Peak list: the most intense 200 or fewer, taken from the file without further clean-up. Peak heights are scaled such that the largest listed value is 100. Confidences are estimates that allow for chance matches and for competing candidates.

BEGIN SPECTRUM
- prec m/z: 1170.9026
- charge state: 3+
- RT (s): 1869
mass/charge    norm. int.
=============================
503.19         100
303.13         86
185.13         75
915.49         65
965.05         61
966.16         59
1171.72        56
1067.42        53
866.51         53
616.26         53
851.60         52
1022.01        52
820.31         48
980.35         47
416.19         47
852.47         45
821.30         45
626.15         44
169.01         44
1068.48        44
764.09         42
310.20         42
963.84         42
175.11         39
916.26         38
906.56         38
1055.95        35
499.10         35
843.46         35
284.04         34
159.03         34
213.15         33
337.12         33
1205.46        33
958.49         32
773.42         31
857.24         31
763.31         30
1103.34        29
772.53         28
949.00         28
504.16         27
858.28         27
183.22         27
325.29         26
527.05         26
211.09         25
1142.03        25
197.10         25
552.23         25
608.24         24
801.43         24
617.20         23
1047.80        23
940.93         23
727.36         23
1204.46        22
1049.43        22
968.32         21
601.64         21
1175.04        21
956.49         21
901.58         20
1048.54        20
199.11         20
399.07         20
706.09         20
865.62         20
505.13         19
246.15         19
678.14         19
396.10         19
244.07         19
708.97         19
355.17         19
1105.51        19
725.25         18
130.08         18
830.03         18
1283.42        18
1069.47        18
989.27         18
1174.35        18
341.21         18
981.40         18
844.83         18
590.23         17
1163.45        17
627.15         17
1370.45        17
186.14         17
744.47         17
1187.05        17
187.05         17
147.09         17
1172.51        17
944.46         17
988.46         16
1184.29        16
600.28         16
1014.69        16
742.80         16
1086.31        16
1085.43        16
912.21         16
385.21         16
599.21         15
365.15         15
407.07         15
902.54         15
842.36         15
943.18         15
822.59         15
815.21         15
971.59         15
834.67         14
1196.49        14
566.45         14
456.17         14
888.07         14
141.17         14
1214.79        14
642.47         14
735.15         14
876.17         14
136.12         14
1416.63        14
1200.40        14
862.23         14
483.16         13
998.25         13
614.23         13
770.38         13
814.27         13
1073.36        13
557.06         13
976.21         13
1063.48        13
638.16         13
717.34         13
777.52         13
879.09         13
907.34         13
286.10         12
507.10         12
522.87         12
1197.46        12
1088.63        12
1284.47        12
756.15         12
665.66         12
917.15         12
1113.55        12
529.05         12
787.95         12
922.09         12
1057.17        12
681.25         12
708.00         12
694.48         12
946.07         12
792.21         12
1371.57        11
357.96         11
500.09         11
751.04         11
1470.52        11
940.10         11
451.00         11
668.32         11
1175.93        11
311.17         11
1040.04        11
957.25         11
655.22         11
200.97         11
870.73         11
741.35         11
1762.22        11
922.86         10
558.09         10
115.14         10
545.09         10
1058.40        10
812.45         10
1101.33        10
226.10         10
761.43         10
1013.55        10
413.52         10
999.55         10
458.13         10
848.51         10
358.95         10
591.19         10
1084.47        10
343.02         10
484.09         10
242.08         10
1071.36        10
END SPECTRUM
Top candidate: IVPINAGHGNNLDTPADGWVVSSESC[Carbamidomethyl]GFLSIGAR
Estimated probability: 99%
Mods: carbamidomethylation on C26
Formula: C152H236N44O50S
Monoisotopic mass: 3509.6998 Da
Share of listed intensity explained: 27%
Backbone bonds with an ion: 22 of 33
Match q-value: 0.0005
Neutral mass: 3509.686 Da
Peak labels:
  159.03 imm. W
  175.11 y1
  185.13 a2
  213.15 b2
  246.15 y2
  286.10 y3-NH3
  303.13 y3
  310.20 b3
  416.19 y4
  503.19 y5
  504.16 y5 iso1
  608.24 b6
  616.26 y6
  617.20 y6 iso1
  708.97 b14++
  763.31 y7
  820.31 y8
  879.09 b18++
  906.56 y17++
  963.84 y18++
  980.35 y9
  981.40 y9 iso1
  999.55 y19++
  1022.01 b20++
  1049.43 y10-H2O
  1067.42 y10
  1068.48 y10 iso1
  1196.49 y11
  1197.46 y11 iso1
  1283.42 y12
  1284.47 y12 iso1
  1370.45 y13
  1371.57 y13 iso1
  1416.63 b14

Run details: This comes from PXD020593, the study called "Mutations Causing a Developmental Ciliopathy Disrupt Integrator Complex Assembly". Organisms in this study: Drosophila melanogaster and Homo sapiens. Conditions of this sample: strain: S2. Enzyme used for proteolysis: trypsin. Spectrometer: Orbitrap Fusion. The fragment scans are low resolution (about ±0.5 m/z).